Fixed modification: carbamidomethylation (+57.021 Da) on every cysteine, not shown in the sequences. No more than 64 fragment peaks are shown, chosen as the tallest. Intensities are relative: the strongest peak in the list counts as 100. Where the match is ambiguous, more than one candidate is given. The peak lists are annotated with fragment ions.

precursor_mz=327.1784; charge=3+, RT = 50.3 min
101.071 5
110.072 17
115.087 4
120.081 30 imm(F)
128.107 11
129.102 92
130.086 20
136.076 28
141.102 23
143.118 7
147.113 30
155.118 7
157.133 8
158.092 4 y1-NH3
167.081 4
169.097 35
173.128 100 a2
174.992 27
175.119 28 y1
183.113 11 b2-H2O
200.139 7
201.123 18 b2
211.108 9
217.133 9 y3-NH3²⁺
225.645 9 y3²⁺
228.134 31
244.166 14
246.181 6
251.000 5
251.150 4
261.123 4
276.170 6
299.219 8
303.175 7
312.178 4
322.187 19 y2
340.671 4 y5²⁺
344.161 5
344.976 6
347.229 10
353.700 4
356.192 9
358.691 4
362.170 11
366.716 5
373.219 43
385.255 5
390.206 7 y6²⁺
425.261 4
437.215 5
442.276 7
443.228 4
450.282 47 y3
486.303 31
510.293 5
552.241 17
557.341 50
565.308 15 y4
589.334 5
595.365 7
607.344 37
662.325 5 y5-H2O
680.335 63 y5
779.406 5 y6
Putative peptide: LSVDDKFR, probability 99%
Modifications: none | Elemental formula: C43H70N12O14 | Theoretical neutral mass: 978.5134 Da | Precursor mass error: -0.1 ppm | Bonds covered: 6 of 7 | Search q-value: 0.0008 | Measured neutral mass: 978.513 Da | Residues the ladder does not order: L1-S2

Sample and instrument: Conditions of this sample: organism: microbial mat metagenome (Epsilon- and Gammaproteobacteria); material: filamentous microbial biofilm; setting: shallow-water marine gas vent, about 3 m depth; extract: total protein, Laemmli buffer and urea, in-gel trypsin digest; method: label-free nanoLC-MS/MS, C18, Q Exactive HF, data-dependent acquisition. The digest was prepared with trypsin.